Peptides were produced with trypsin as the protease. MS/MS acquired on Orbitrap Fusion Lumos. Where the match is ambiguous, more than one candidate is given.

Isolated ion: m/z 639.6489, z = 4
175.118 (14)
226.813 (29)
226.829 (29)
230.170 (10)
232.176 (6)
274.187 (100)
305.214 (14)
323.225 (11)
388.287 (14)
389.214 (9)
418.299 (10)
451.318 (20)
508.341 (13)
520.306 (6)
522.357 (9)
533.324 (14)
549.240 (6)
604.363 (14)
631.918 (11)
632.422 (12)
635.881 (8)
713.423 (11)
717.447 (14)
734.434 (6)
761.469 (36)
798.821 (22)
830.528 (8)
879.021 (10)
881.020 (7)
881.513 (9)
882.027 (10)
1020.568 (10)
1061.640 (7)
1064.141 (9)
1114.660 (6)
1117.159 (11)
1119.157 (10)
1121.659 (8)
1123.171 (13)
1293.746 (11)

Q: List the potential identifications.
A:
1. (tmtpro)-IDAIIK(tmtpro)PFK(tmtpro)LDDVR - very high, 99%

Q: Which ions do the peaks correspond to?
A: y1 = 175.12, y2 = 274.19, tag ion = 305.21, y3 = 389.21, b1 = 418.30, b2 = 533.32, b3 = 604.36, b6 2+ = 631.92, b6 2+ M+1 = 632.42, b4 = 717.45, b12 3+ = 761.47, b5 = 830.53, int. PFK(tmtpro)LDD = 1020.57, y8 = 1293.75

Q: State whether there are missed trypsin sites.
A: No cut occurred after K9, so the count is 1.

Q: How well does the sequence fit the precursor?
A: The calculated m/z comes out at 639.6490, for an error of -0.1 ppm.